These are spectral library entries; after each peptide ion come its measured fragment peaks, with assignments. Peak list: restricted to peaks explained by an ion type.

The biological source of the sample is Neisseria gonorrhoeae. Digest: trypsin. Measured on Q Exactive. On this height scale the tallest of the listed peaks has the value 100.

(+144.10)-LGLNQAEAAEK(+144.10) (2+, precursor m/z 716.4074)
145.108 19.0 whole tag; 201.087 1.6 internal-AE; 230.199 7.1 a1; 243.109 3.7 internal-NQ; 258.193 8.2 b1
291.215 32.3 y1; 314.145 2.2 internal-NQA; 315.215 8.0 b2; 400.304 22.2 a3; 402.247 7.1 y2-H2O
420.258 16.7 y2; 428.299 14.8 b3; 491.296 17.1 y3; 514.347 2.7 a4; 542.342 23.5 b4
562.331 25.2 y4; 642.408 3.7 a5; 670.400 18.8 b5; 673.366 7.1 y5-H2O; 691.374 16.6 y5
707.399 3.4 prec-H2O++; 713.442 1.9 a6; 724.407 2.0 b6-NH3; 741.436 12.0 b6; 762.410 19.8 y6
870.484 13.7 b7; 872.464 2.6 y7-H2O; 873.437 5.5 y7-NH3; 890.468 5.3 y7; 941.526 8.6 b8
987.485 3.0 y8-NH3; 1004.513 16.5 y8; 1012.551 4.2 b9; 1141.600 4.1 b10; 1157.596 3.3 y10-NH3
1174.619 20.1 y10; 1431.805 100.0 prec
P(correct): 99%